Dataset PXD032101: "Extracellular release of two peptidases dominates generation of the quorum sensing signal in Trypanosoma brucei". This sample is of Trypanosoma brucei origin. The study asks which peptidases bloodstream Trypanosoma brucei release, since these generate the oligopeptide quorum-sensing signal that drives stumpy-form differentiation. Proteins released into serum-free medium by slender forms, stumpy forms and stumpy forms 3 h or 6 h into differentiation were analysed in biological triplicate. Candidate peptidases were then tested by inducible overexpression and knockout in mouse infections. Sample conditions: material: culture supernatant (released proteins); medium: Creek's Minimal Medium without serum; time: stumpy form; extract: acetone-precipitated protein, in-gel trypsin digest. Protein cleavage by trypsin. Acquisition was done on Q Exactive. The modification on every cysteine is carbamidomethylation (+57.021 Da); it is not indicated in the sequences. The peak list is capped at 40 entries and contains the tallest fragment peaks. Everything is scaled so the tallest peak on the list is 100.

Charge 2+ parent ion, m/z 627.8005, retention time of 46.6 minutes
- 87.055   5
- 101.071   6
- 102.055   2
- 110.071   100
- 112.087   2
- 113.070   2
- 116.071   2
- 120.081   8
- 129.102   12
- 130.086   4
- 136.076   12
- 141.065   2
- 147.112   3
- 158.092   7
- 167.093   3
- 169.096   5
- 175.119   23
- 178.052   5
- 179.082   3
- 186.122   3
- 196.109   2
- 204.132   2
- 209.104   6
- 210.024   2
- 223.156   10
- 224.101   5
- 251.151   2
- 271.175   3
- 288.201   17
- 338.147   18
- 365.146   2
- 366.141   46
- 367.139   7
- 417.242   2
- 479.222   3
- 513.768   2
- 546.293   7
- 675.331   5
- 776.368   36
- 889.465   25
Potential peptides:
  [Formyl]-EAHITEEELR: fairly high
Calculated monoisotopic mass: 1253.5888 Da | Backbone bonds with an ion: 8 of 9 | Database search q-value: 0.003 | From protein: Heat shock protein, putative (Tb10.389.0880, Q388X2) | Residues the ladder does not order: E1-A2
Identified fragments:
- imm. E, 102.055
- imm. H, 110.071
- imm. R-NH3, 112.087
- y1-NH3+, 158.092
- y1+, 175.119
- internal-AH, 209.104
- internal-HI-CO, 223.156
- internal-HI, 251.151
- y2-NH3+, 271.175
- y2+, 288.201
- a3+, 338.147
- b3+, 366.141
- y3+, 417.242
- b4+, 479.222
- y8++, 513.768
- y4+, 546.293
- y5+, 675.331
- y6+, 776.368
- y7+, 889.465